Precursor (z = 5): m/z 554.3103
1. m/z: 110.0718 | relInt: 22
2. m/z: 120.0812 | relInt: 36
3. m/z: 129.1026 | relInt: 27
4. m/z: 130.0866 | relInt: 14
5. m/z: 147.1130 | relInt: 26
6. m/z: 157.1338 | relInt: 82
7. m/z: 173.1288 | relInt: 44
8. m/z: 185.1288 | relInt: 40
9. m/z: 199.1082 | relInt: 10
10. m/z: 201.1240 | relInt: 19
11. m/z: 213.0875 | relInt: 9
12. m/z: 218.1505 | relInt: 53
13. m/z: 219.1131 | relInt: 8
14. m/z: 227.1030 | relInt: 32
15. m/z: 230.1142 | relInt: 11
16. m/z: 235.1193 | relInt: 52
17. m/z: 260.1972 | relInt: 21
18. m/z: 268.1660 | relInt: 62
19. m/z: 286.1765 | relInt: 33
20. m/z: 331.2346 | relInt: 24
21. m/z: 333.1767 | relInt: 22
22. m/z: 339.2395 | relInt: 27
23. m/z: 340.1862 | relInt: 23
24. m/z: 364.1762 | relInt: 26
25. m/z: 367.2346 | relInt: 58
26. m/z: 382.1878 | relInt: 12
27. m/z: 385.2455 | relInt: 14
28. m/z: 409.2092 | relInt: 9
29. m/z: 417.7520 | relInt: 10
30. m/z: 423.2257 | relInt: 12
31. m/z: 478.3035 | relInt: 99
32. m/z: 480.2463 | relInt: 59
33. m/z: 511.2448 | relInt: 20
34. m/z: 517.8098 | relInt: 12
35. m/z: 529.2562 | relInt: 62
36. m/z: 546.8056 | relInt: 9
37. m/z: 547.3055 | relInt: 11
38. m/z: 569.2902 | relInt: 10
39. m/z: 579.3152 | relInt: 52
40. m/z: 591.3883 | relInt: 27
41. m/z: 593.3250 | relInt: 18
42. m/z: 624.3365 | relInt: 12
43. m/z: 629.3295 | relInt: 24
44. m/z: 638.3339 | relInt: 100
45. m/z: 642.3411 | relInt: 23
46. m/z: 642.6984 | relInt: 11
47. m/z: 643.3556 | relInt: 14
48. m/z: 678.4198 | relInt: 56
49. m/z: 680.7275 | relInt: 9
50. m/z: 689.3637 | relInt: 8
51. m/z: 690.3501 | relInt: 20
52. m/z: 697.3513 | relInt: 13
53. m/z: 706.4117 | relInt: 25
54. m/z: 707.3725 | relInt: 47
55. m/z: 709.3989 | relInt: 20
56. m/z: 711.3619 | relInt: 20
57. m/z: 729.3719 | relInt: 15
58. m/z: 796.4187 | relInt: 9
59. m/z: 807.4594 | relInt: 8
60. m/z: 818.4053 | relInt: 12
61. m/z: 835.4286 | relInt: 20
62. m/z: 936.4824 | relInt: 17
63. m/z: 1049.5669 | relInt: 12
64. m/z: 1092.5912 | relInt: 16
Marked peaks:
* 110.0718 = Imm-H
* 120.0812 = Imm-F
* 129.1026 = y1-18
* 130.0866 = y1-17
* 147.1130 = y1
* 235.1193 = b2
* 260.1972 = y2
* 331.2346 = y3
* 339.2395 = int(KLP)
* 364.1762 = b3-18
* 382.1878 = b3
* 478.3035 = y4
* 511.2448 = b4-18
* 529.2562 = b4
* 546.8056 = y10^2+
* 547.3055 = y10^2+ M+1
* 591.3883 = y5
* 624.3365 = b5-18
* 642.3411 = b5
* 642.6984 = y17^3+
* 678.4198 = y6
* 709.3989 = y19^3+
* 711.3619 = b6-18
* 729.3719 = b6
* 1092.5912 = y10
Top candidate: HPFFLSLGERIHKLPDTTSIFALK [firm]
Molecular formula: C131H203N33O33
Precursor mass error: -2.5 ppm
Explained intensity: 40%
Backbone bonds with an ion: 13 of 23
Protein match: Cyclin-dependent kinase 16 (CDK16, Q00536)
Location: 443-466
Organism: Homo sapiens
Order taken from the database: H1-P2, G8-L14, P15-T18

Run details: Species sampled: Homo sapiens. The digesting enzyme was trypsin. Acquired with HCD fragmentation.